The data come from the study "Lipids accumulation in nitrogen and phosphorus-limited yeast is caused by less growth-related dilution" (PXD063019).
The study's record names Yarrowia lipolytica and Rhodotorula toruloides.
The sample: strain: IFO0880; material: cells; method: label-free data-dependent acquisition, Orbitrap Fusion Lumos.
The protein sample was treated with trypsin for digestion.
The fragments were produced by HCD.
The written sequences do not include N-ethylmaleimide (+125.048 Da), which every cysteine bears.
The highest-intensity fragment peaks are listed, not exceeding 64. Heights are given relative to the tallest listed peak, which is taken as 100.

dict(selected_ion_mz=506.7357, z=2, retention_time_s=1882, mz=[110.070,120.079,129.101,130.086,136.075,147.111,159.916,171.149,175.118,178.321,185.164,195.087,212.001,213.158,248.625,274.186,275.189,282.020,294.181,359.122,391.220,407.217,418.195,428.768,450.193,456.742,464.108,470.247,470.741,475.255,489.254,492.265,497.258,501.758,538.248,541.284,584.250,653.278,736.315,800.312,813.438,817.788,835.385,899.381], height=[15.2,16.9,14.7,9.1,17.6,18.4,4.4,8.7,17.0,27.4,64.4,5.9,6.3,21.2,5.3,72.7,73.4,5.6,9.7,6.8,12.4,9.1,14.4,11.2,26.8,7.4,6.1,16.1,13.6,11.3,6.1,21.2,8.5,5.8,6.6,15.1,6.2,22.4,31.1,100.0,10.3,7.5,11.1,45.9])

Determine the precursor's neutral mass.
That works out to 1011.457 Da: (m/z − 1.00728) × 2.

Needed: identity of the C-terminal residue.
K, that is, lysine.

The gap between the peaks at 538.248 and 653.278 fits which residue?
The spacing of 115.030 matches aspartate (D), whose residue mass is 115.027.

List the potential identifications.
IVM(ox)DDEFK
ID confidence: near certain
Next best: none

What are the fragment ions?
| m/z | ion |
|---|---|
| 147.111 | y1 |
| 294.181 | y2 |
| 538.248 | y4 |
| 653.278 | y5 |
| 800.312 | y6 |
| 899.381 | y7 |
| 450.193 | y7(2+) |
| 213.158 | b2 |
| 129.101 | y1-H2O |
| 130.086 | y1-NH3 |
| 736.315 | y6-CH4SO |
| 835.385 | y7-CH4SO |
| 418.195 | y7-CH4SO(2+) |
| 185.164 | a2 |
| 120.079 | imm. F |

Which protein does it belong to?
Phosphatidate cytidylyltransferase, mitochondrial (FGENESH: predicted gene_15.221, A0A0K3CN70, Rhodotorula toruloides), residues 454 to 461.

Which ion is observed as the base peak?
The ion y6 gives the peak at m/z 800.312; it corresponds to the last 6 residues (MDDEFK), charge 1+.

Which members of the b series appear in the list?
b2.

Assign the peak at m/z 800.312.
The ion y6 gives the peak at m/z 800.312; it corresponds to the last 6 residues (MDDEFK), charge 1+.